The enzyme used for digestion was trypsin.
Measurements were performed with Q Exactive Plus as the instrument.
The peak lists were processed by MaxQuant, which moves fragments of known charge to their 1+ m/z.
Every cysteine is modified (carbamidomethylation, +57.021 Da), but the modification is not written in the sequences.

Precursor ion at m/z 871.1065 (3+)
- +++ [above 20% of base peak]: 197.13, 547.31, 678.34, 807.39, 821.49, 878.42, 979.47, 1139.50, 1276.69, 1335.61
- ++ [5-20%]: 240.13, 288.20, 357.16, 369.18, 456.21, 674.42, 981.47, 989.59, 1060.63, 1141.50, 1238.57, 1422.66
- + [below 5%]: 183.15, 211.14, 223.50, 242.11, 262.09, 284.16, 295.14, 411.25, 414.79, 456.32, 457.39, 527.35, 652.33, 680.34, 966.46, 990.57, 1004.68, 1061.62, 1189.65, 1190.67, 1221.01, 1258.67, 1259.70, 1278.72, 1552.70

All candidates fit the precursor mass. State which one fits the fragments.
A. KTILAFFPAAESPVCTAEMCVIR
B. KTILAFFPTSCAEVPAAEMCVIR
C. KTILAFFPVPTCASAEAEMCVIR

Answer: A, KTILAFFPAAESPVCTAEMCVIR. How many b and y ions match? 19 for A, 10 for B and 10 for C.

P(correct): 99%
Peak identities:
1139.50 → y9
979.47 → y8
821.49 → b7
878.42 → y7
1335.61 → y11
807.39 → y6
1276.69 → b12
678.34 → y5
197.13 → PV internal
547.31 → y4
674.42 → b6
1238.57 → y10
989.59 → b9
369.18 → PAAE internal
1060.63 → b10
240.13 → PAA internal
357.16 → PVC internal
1422.66 → y12
288.20 → y2
456.21 → PAAES internal
1258.67 → b12-18
456.32 → b4
527.35 → b5
1189.65 → b11
411.25 → b7^2
262.09 → CT internal